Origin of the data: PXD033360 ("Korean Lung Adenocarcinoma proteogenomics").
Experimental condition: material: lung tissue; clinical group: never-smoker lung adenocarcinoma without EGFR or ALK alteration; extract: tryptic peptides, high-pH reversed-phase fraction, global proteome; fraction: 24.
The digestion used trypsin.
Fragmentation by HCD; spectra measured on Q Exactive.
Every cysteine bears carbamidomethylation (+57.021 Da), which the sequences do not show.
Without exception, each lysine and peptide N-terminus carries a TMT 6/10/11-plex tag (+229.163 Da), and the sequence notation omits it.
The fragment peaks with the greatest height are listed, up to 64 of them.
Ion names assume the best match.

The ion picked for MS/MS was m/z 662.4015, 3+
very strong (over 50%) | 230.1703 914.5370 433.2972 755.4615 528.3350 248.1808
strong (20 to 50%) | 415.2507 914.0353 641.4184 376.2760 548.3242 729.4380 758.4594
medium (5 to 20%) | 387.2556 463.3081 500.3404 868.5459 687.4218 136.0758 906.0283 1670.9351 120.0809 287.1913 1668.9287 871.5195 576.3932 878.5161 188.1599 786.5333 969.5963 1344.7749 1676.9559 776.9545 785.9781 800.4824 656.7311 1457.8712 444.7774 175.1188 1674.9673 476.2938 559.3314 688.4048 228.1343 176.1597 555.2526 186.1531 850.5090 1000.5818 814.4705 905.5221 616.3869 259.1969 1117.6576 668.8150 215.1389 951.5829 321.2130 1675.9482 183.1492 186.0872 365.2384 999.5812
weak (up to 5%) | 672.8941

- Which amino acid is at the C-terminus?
  Lysine, symbol K.

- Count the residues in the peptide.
  Number of residues: 14.

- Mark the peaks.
  y1 +K 376.2760, y2 +G 433.2972, y3 +D 548.3242, y6(2+) +ALR 444.7774, y8 +TQ 1117.6576, y8(2+) 559.3314, y10 +NL 1344.7749, y10(2+) 672.8941, y11 +L 1457.8712, y11(2+) 729.4380, y12(2+) +I 785.9781, b1 +G 287.1913, b2 +Q 415.2507, b3 +I 528.3350, b4 +L 641.4184, b5 +N 755.4615, b6 +L 868.5459, b7 +T 969.5963, b12(2+) 776.9545, y5-NH3 800.4824, y6-NH3 871.5195, y7-NH3 999.5812, b7-H2O 951.5829, a1 259.1969, a2 387.2556, a3 500.3404, prec-NH3(3+) 656.7311, int. LT 215.1389, int. LN 228.1343, tag ion 230.1703, y7-NH3 M+1 1000.5818

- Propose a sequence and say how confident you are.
  1) GQILNLTQALRDGK | 99%

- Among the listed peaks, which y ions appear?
  y1, y2, y3, y6, y8, y10, y11 and y12.

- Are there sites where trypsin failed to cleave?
  Total missed: 1 (after R11).

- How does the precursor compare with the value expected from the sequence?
  The deviation from the calculated m/z of 662.4018 is -0.4 ppm.